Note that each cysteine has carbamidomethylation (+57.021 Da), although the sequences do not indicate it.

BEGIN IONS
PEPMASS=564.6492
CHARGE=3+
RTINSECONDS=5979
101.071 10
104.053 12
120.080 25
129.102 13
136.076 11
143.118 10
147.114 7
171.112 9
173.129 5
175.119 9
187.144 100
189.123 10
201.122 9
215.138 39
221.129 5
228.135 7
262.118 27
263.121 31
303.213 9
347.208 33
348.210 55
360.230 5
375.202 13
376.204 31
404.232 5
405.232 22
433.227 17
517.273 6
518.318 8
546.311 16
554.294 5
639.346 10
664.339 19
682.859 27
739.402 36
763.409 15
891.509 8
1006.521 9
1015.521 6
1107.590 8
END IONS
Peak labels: imm. F 120.080 | GL-CO internal 143.118 | GL internal 171.112 | IS-CO internal 173.129 | y1 175.119 | a2 187.144 | IS internal 201.122 | b2 215.138 | y4 517.273 | y9 2+ 554.294 | y11 2+ 639.346 | y5 664.339 | y12 2+ 682.859 | y13 2+ 739.402 | y6 763.409 | y7 891.509 | y8 1006.521 | y9 1107.590
Ranking: {"TLISGLTDKVFEVNR": "near certain"}
Elemental formula: C75H126N20O24; Precursor mass error: +0.2 ppm; Explained intensity: 50%; Cleavages seen: 10 of 14; Source protein: Lysine--tRNA ligase (lysS, Q1MBK9); Observed mass: 1690.926 Da; Residues whose order the peaks leave open: T1-L2, G5-L6, E12-N14

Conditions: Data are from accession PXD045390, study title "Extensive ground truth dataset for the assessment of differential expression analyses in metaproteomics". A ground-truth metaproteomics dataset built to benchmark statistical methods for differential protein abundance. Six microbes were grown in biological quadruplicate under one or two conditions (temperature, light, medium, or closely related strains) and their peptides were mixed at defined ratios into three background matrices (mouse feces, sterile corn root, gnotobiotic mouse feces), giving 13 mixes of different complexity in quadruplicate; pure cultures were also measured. The proteins had been digested by trypsin. Instrument and fragmentation method: Orbitrap Exploris 480, HCD.